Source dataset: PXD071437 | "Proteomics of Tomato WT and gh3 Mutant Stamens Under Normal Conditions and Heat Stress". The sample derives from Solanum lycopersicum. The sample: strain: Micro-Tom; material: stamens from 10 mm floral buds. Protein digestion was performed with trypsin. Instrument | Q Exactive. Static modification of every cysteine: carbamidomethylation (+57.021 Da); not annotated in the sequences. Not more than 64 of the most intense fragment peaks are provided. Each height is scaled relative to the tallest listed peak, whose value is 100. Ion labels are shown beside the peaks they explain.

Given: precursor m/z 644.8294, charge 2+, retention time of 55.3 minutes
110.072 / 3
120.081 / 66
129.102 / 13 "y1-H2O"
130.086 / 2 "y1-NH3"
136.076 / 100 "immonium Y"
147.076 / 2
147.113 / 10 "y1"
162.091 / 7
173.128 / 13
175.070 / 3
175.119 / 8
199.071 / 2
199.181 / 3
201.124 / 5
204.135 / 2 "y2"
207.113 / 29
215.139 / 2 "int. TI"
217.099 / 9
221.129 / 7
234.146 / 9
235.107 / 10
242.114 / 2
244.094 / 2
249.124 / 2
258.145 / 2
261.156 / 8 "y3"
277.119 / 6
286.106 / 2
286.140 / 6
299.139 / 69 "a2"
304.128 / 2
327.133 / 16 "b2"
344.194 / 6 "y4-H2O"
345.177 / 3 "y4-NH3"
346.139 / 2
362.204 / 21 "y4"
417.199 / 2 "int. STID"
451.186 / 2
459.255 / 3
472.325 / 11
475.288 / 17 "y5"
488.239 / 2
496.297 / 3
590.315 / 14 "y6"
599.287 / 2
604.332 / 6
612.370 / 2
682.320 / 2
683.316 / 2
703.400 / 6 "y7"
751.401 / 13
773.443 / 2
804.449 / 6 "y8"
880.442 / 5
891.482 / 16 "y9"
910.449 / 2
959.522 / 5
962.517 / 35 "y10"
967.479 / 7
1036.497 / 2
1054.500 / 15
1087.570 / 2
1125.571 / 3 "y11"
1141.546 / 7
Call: YYASTIDLTGGK (confidence 0.90)
Mods: none | Chemical formula: C58H89N13O20 | Monoisotopic mass: 1287.6347 Da | Mass error: +7.4 ppm | Explained intensity: 55% | Backbone bonds with an ion: 11 of 11 | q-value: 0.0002 | Protein: ER membrane protein complex subunit 2 (LOC101267847, A0A3Q7ENJ6) | Location: 185-196 | Species: Solanum lycopersicum | Measured neutral mass: 1287.644 Da | Order taken from the database: none
Probable co-eluting peptide: FSSSEFELQSK, 2+, precursor 644.80. Ions: 234.146 y2; 235.107 b2; 604.332 y5; 751.401 y6; 880.442 y7; 967.479 y8; 1054.500 y9; 1141.546 y10